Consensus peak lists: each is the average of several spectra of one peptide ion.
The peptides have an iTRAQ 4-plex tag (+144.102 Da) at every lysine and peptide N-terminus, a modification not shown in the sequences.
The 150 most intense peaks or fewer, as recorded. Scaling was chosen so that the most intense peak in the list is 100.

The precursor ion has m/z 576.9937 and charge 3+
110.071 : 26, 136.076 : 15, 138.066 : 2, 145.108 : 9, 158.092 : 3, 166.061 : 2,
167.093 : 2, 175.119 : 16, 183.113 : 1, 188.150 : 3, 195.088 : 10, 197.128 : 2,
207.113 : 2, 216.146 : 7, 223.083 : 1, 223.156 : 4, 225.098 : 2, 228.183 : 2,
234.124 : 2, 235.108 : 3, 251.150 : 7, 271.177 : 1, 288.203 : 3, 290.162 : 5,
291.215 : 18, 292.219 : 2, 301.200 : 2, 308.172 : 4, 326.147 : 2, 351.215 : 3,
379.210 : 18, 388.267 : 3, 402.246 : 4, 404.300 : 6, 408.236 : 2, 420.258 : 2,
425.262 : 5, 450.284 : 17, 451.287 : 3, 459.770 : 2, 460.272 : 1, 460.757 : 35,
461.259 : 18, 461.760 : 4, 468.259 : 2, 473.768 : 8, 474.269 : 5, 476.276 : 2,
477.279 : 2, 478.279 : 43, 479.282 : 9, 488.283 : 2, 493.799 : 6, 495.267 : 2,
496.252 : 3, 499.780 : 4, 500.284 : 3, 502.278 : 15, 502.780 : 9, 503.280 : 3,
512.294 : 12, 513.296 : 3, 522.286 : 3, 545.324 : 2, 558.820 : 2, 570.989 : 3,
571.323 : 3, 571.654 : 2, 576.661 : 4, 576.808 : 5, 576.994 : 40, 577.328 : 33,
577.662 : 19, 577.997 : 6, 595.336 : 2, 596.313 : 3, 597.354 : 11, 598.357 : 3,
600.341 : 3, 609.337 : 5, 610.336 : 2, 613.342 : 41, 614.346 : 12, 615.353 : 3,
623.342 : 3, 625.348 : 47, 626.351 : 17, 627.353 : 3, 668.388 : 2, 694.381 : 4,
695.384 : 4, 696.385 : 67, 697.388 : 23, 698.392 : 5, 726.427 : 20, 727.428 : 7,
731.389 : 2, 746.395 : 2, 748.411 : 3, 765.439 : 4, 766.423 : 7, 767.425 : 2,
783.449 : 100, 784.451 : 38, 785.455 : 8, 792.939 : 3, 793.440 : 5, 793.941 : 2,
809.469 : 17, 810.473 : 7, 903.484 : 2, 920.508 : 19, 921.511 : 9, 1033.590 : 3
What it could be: {"AYVFALHGITSHLR": "secure"}
Mods: only the fixed ones; Formula: C78[13C]3H125N22[15N]O19; Theoretical neutral mass: 1727.9593 Da; Matched intensity: 88%; Cleavages seen: 13 of 13; Order taken from the database: none
Peak annotations: H immonium (110.071), Y immonium (136.076), whole tag (145.108), y1-17 (158.092), internal HG-28 (167.093), y1 (175.119), a1 (188.150), internal HG (195.088), b1 (216.146), internal LH-28 (223.156), internal SH (225.098), internal LH (251.150), y2-17 (271.177), y2 (288.203), internal LHG (308.172), internal TSH (326.147), a2 (351.215), b2 (379.210), y3-17 (408.236), y3 (425.262), a3 (450.284), a3 13C (451.287), y8^2+ (460.757), y8^2+ 13C (461.259), y8^2+ 13C2 (461.760), b7^2+ (473.768), b7^2+ 13C (474.269), b3 (478.279), b3 13C (479.282), y4-17 (495.267), b8^2+ (502.278), b8^2+ 13C (502.780), b8^2+ 13C2 (503.280), y4 (512.294), y4 13C (513.296), b9^2+ (558.820), p-18^3+ (570.989), p-18^3+ 13C (571.323), p-18^3+ 13C2 (571.654), p^3+ (576.994), p^3+ 13C (577.328), p^3+ 13C2 (577.662), p^3+ 13C3 (577.997), y5-18 (595.336), y5-17 (596.313), a4 (597.354), a4 13C (598.357), b10-18^2+ (600.341), y5 (613.342), y5 13C (614.346), y5 13C2 (615.353), b4 (625.348), b4 13C (626.351), b4 13C2 (627.353), a5 (668.388), b5 (696.385), b5 13C (697.388), b5 13C2 (698.392), y6 (726.427), y6 13C (727.428), y13-18^2+ (748.411), y7-18 (765.439), y7-17 (766.423), y7-17 13C (767.425), y7 (783.449), y7 13C (784.451), y7 13C2 (785.455), b6 (809.469), b6 13C (810.473), y8-17 (903.484), y8 (920.508), y8 13C (921.511), y9 (1033.590)

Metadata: organism=Plasmodium falciparum. The data were collected using HCD fragmentation.